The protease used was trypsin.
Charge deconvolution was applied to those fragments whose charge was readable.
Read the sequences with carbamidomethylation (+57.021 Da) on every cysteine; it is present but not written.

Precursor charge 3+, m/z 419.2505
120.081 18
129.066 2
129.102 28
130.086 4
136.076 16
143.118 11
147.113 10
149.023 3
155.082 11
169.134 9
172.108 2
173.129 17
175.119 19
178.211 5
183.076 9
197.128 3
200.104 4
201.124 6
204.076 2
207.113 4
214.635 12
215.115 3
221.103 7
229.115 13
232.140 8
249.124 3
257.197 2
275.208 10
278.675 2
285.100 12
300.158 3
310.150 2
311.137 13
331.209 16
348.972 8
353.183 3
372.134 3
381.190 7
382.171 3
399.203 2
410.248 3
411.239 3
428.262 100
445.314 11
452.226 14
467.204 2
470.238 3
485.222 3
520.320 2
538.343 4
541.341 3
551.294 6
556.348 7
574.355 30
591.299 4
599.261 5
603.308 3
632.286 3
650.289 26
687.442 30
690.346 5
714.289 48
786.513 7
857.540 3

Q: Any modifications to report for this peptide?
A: The answer is no.

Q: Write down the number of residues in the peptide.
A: It has 12 residues.

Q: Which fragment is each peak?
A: {"y(1)": 147.113, "y(2)": 275.208, "y(4)": 445.314, "y(5)": 574.355, "y(6)": 687.442, "y(7)": 786.513, "y(8)": 857.540, "b(2)": 200.104, "b(4)": 399.203, "b(5)": 470.238, "y(1)-H2O": 129.102, "y(1)-NH3": 130.086, "y(2)-H2O": 257.197, "y(5)-H2O": 556.348, "y(5)-H2O++": 278.675, "y(10)-NH3++": 520.320, "b(2)-NH3": 183.076, "b(3)-H2O": 310.150, "b(3)-NH3": 311.137, "b(4)-H2O": 381.190, "b(4)-NH3": 382.171, "b(5)-H2O": 452.226, "b(6)-H2O": 551.294, "a(2)": 172.108, "internal LEG": 300.158}

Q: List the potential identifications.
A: QAQAAVLEGIKK
Confidence: firm

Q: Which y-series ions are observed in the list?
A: y1, y2, y4, y5, y6, y7 and y8.